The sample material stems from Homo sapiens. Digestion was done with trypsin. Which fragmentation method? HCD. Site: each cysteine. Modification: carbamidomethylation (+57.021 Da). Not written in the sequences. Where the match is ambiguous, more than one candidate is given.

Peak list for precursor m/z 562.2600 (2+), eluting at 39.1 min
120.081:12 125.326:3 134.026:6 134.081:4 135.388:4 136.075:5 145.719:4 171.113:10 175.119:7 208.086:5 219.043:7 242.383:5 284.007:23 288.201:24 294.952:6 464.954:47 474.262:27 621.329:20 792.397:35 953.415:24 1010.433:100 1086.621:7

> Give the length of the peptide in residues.
10 residues in total.

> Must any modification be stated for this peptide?
Yes. Modification list: deamidation on N5.

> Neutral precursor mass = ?
1122.505 Da [(m/z − 1.00728) × 2].

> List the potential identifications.
- IGCGN[+0.9840]FGELR: 0.90

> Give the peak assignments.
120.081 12 imm(F)
125.326 3 ?
134.026 6 ?
134.081 4 ?
135.388 4 ?
136.075 5 ?
145.719 4 ?
171.113 10 b2
175.119 7 y1
208.086 5 ?
219.043 7 ?
242.383 5 ?
284.007 23 ?
288.201 24 y2
294.952 6 ?
464.954 47 ?
474.262 27 y4
621.329 20 y5
792.397 35 ?
953.415 24 y8
1010.433 100 y9
1086.621 7 ?

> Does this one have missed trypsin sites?
No.

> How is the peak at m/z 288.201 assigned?
m/z 288.201 is assigned as y2, that is, the last 2 residues (LR), charge 1+.

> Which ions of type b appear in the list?
b2.